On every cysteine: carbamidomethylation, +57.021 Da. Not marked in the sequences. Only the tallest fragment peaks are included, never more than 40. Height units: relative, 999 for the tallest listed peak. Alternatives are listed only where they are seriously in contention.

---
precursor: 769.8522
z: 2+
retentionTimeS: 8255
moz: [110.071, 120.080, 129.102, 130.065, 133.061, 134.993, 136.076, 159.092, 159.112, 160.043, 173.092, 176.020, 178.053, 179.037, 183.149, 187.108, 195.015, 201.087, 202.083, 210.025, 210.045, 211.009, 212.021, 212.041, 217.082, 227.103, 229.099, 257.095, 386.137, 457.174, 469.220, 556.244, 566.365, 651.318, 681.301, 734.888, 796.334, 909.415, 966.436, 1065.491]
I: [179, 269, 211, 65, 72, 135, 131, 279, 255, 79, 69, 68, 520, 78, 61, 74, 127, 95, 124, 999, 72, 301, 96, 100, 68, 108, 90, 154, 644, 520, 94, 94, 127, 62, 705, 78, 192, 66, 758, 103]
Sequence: CLEAVGLDPDMYR
Estimated probability: 99%
Close rivals: none close
Chemical formula: C65H103N17O22S2 | Theoretical neutral mass: 1537.6905 Da | Backbone bonds with an ion: 6 of 12 | Protein match: Isoform 11e of Myosin heavy chain, muscle (Mhc, P05661-13) | Residues: 744-756 | Precursor neutral mass: 1537.690 Da
Annotated peaks: 469.22: y3, 681.30: y5, 796.33: y6, 909.42: y7, 966.44: y8, 1065.49: y9, 136.08: immonium Y

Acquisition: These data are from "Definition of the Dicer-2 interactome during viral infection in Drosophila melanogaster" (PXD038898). Organism: Drosophila melanogaster. Sample conditions: material: whole adult flies; extract: anti-GFP immunoprecipitate. Proteolysis: trypsin. MS instrument: Q Exactive.